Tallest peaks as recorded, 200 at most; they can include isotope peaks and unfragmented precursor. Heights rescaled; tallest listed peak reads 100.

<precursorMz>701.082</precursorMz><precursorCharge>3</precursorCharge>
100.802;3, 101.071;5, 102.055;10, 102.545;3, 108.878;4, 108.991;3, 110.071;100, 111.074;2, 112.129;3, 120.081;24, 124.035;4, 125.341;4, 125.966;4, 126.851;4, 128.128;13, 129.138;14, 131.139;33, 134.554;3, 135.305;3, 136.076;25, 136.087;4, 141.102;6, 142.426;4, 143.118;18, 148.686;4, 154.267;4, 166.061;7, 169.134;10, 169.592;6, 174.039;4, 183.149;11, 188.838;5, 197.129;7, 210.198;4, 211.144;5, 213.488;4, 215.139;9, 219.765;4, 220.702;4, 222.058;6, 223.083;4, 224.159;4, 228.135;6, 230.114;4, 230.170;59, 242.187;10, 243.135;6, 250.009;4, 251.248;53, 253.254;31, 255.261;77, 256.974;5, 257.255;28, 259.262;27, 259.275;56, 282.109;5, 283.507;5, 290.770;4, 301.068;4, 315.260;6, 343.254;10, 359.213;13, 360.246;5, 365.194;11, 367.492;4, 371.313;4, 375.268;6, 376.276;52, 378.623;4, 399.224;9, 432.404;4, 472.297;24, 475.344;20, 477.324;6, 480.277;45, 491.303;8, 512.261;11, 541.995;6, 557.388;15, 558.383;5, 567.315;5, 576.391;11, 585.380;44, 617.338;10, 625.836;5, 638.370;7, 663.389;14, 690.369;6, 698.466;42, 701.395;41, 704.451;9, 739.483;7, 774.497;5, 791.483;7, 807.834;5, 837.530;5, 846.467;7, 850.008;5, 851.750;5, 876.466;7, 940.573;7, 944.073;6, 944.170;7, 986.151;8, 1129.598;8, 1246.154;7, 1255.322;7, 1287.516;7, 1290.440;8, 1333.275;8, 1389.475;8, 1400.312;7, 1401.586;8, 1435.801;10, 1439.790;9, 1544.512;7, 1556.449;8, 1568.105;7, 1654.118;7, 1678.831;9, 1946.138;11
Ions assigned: 376.276 [y1 +K[TMT6plex]] | 475.344 [y2 +V] | 576.391 [y3 +T] | 704.451 [y4 +Q] | 791.483 [y5 +S] | 359.213 [b1 +[TMT6plex]-E] | 472.297 [b2 +L] | 585.380 [b3 +L] | 698.466 [b4 +L] | 940.573 [b6 +NQ] | 558.383 [y3-H2O] | 557.388 [a3] | 101.071 [immonium Q] | 102.055 [immonium E] | 230.170 [intact tag] | 128.128 [reporter ion] | 129.138 [reporter ion] | 131.139 [reporter ion]
Potential peptides:
1) [TMT6plex]-ELLLNQLEQSQTVK[TMT6plex] - 99%
PTMs: a TMT 6/10/11-plex tag on the N-terminus and a TMT 6/10/11-plex tag on K14
Formula: C87[13C]8H163N21[15N]2O29
Cleavages seen: 10 of 13
From protein: E3 ubiquitin-protein ligase UBR4 (MGAL_10B022926, A0A8B6FN33)
Position in protein: 974-987
Species: Mytilus galloprovincialis

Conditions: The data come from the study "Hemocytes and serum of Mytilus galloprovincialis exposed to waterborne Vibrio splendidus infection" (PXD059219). Origin (species): Mytilus galloprovincialis. Experimental condition: run type: fraction series; material: hemocytes; tmt mix: 5 control and 5 Vibrio splendidus infected pools; fraction: high pH fraction 6. Proteolytic enzyme: trypsin. The mass spectrometer used for acquisition was LTQ Orbitrap Elite.